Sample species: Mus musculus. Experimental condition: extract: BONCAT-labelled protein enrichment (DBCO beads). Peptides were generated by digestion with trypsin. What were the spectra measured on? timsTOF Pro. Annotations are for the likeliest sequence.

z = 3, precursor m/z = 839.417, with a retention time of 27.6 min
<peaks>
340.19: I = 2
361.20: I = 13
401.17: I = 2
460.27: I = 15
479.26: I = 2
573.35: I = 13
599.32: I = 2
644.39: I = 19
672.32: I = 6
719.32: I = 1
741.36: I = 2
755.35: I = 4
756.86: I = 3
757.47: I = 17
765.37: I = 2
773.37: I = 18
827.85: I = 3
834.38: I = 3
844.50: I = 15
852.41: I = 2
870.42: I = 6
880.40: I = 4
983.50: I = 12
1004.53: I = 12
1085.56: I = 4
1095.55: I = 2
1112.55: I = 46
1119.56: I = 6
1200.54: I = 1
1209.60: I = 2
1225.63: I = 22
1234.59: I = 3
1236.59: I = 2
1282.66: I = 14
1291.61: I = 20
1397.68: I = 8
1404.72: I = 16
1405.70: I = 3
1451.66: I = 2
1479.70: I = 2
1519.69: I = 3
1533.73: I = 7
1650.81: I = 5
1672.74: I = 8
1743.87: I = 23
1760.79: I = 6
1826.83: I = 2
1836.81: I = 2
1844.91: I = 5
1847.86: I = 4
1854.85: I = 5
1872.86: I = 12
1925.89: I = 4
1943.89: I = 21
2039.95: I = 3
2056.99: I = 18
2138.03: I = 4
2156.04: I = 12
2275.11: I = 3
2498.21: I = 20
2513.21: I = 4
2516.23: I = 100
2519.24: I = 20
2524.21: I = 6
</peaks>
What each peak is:
- y2, 361.20
- y3, 460.27
- y4, 573.35
- y5, 644.39
- y6, 757.47
- y7, 844.50
- y8, 1004.53
- y9, 1119.56
- y10, 1234.59
- y11, 1291.61
- y13, 1533.73
- y15, 1743.87
- y16, 1844.91
- b6, 672.32
- b7, 773.37
- b8, 870.42
- b9, 983.50
- b10, 1112.55
- b11, 1225.63
- b12, 1282.66
- b13, 1397.68
- b14^2+, 756.86
- b15, 1672.74
- b16^2+, 880.40
- b17, 1872.86
- b18, 1943.89
- b19, 2056.99
- b20, 2156.04
- b7-H2O, 755.35
- b8-H2O, 852.41
- b15-H2O^2+, 827.85
- b17-H2O, 1854.85
- b18-H2O, 1925.89
- b19-NH3, 2039.95
- b20-H2O, 2138.03
- precursor, 2516.23
- internal PLE, 340.19
- internal LGDD, 401.17
Interpretation: LEDKGETPLELGDDC(cam)SLALVWR
Probability: 99%
Matched intensity: 81%
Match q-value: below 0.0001
Organism: Mus musculus